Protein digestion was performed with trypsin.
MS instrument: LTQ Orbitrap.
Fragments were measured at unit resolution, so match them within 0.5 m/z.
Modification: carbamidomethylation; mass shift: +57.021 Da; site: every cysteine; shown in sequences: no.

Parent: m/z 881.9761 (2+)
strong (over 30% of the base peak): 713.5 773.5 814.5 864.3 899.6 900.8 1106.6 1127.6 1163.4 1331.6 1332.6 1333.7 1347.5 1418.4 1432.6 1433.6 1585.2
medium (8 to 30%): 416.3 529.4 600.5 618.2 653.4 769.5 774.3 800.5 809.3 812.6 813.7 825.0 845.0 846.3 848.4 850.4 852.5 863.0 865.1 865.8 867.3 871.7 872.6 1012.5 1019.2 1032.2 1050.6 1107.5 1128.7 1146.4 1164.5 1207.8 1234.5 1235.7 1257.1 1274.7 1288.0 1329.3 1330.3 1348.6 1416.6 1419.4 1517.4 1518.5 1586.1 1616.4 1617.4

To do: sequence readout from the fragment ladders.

Precursor: m/z 881.9761; charge: 2+; neutral mass: 1761.938 Da.

Beginning at water plus a proton (19.018), read the y ions from the C-terminus:
y? 416.3: +397.3 = an unassigned stretch
y? 529.4: +113.1 = L/I
y? 600.5: +71.1 = A
y? 713.5: +113.0 = L/I
y? 812.6: +99.1 = V
y? 899.6: +87.0 = S
y? 1012.5: +112.9 = L/I
y? 1127.6: +115.1 = D
y? 1274.7: +147.1 = a gap consistent with F, or M(+15.99)
y? 1331.6: +56.9 = G
y? 1432.6: +101.0 = T
Remainder from the last y ion to MH+: 330.3 = an unassigned stretch

b ladder from the N-terminus, baseline proton = 1.007:
b? 864.3: +863.3 = an unassigned stretch
b? 1050.6: +186.3 = a gap consistent with W, or A + D, or E + G, or S + V
b? 1163.4: +112.8 = L/I
b? 1234.5: +71.1 = A
b? 1347.5: +113.0 = L/I
b? 1418.4: +70.9 = A
Going from the last b ion to the whole peptide (MH+ minus water): 326.5 = a gap consistent with Y + Y

From these steps alone: {330.3}TG{147.1}DLSVLALA{326.5}. L = Leu or Ile.

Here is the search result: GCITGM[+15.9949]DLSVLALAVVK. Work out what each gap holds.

GC[+57.0215]I weighs 330.136, for the gap of 330.3.
M[+15.9949] weighs 147.035, for the gap of 147.1.
VVK weighs 326.232, for the gap of 326.5.
Its calculated mass is 1761.937 Da, and the precursor gives 1761.938.

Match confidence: 99%
Peak annotations: 416.3 (y4), 529.4 (y5), 600.5 (y6), 618.2 (b6-H2O), 713.5 (y7), 773.5 (y15^2), 812.6 (y8), 846.3 (b8-H2O), 864.3 (b8), 865.1 (b8 13C), 899.6 (y9), 1012.5 (y10), 1032.2 (b10-H2O), 1050.6 (b10), 1127.6 (y11), 1128.7 (y11 13C), 1163.4 (b11), 1164.5 (b11 13C), 1234.5 (b12), 1274.7 (y12), 1331.6 (y13), 1332.6 (y13 13C), 1347.5 (b13), 1348.6 (b13 13C), 1418.4 (b14), 1419.4 (b14 13C), 1432.6 (y14), 1433.6 (y14 13C)